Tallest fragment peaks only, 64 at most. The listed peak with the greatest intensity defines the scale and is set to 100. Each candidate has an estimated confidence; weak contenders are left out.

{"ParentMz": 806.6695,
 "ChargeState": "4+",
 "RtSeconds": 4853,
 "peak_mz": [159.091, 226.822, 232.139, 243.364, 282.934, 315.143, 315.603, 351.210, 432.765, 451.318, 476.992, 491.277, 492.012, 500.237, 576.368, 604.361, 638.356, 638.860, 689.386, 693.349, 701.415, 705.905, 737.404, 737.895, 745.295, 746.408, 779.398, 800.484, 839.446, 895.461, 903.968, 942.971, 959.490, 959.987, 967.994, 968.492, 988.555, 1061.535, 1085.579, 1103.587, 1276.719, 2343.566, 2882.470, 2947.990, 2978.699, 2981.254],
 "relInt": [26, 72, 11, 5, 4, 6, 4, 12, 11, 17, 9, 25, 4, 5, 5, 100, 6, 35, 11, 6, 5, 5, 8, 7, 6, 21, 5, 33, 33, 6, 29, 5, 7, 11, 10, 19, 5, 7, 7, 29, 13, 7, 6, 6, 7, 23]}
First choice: (tmtpro)-GELPVSTDWQEWNTPISDK(tmtpro)AEGR
Confidence: 99%
Other candidates: none in contention
Modifications: a TMTpro tag on the N-terminus and a TMTpro tag on K19; Error: +1.4 ppm; Explained intensity: 69%; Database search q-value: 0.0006; Organism: Bdellovibrio bacteriovorus
Peak annotations: 604.361 b3, 638.860 y9²⁺, 839.446 y12²⁺, 800.484 b5, 903.968 y13²⁺, 1103.587 b8, 159.091 Imm-W, 491.277 b2, 746.408 y11²⁺, 968.492 y14²⁺ M+1, 1276.719 y9, 432.765 y5²⁺, 959.987 y14-NH3²⁺ M+1, 689.386 y10²⁺, 232.139 y2, 967.994 y14²⁺, 737.404 y11-H2O²⁺, 737.895 y11-NH3²⁺, 959.490 y14-NH3²⁺, 1085.579 b8-H2O, 315.143 internal-WQ, 895.461 y13-NH3²⁺, 576.368 a3, 701.415 b4, 988.555 b7, 500.237 internal-PVSTD

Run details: Source organism: Bdellovibrio bacteriovorus HD100. Experimental condition: strain: HD100 and K-12 MG1655; material: cell pellet; genotype: wild type; medium: Ca/HEPES buffer. The protease used was trypsin. These spectra were measured on Orbitrap Fusion Lumos.